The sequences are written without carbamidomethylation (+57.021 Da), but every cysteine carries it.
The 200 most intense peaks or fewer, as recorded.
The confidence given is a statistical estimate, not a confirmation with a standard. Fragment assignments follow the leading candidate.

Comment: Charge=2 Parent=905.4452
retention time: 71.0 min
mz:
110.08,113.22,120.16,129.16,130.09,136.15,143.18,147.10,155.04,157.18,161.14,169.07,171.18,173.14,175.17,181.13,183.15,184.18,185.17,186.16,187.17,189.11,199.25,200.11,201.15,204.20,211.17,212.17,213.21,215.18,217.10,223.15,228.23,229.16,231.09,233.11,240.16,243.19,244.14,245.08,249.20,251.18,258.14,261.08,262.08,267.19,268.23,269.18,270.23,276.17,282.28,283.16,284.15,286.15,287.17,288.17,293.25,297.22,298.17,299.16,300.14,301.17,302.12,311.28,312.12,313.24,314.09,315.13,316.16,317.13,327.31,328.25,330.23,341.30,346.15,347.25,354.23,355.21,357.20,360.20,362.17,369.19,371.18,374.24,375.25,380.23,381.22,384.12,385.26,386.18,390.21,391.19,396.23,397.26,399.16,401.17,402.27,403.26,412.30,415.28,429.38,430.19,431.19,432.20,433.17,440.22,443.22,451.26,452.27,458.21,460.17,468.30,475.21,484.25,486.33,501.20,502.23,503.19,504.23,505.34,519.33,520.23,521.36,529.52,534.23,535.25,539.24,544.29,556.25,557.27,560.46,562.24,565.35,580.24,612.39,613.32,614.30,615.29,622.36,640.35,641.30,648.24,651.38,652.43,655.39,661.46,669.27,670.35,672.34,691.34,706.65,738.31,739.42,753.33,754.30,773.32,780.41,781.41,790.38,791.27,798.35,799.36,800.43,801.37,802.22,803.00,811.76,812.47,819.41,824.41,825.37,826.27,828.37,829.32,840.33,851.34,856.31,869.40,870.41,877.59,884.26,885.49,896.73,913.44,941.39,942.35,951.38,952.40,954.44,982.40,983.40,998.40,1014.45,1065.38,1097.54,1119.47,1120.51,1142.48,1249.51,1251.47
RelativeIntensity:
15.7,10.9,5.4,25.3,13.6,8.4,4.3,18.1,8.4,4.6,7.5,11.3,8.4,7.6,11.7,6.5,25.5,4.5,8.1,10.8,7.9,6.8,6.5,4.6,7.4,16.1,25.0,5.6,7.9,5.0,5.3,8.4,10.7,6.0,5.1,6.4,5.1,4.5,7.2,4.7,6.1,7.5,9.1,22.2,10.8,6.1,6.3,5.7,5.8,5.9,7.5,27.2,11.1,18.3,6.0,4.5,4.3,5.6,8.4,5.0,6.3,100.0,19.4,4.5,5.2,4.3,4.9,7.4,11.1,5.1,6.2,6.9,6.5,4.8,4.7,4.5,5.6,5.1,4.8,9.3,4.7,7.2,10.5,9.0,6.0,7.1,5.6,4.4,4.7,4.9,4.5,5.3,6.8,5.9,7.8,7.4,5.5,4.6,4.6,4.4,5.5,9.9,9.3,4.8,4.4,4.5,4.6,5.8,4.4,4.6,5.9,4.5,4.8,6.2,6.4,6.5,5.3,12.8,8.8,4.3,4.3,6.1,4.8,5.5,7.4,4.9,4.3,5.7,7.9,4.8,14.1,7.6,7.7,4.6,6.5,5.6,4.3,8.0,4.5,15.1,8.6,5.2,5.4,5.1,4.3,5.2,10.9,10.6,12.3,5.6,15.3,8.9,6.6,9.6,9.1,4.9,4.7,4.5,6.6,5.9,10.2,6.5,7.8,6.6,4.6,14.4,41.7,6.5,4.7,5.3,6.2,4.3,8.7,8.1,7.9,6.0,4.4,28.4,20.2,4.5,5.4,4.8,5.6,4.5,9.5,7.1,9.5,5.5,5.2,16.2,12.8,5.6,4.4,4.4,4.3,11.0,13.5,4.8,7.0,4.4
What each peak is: {"110.08": "imm. H", "129.16": "y1-18", "136.15": "imm. Y", "147.10": "y1", "161.14": "a2", "186.16": "y2-18", "189.11": "b2", "204.20": "y2", "258.14": "a3", "283.16": "y3-18", "286.15": "b3", "301.17": "y3", "371.18": "a4", "399.16": "b4", "534.23": "a5", "539.24": "y6-17", "544.29": "b5-18", "556.25": "y6", "560.46": "y11^2", "562.24": "b5", "651.38": "y7-18", "669.27": "y7", "691.34": "b6", "780.41": "y8-18", "798.35": "y8", "799.36": "y8 M+1", "811.76": "y15^2", "828.37": "b7", "869.40": "y9", "870.41": "y9 M+1", "941.39": "b8", "942.35": "b8 M+1", "982.40": "y10", "983.40": "y10 M+1", "1119.47": "y11"}
Ranked matches:
1. GMPLYEHIAELN[-17.0265]GTPGK [more likely than not, 70%]
2. none of these [less likely, 30%]
Measured neutral mass: 1808.876 Da

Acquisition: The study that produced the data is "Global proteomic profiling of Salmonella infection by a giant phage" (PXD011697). Sample organism: Salmonella phage SPN3US. Recorded for this sample: material: cells; medium: M9CA medium with glucose. Protease used: trypsin. Run on Orbitrap Fusion Lumos. MS2 resolution: low (0.5 m/z tolerance).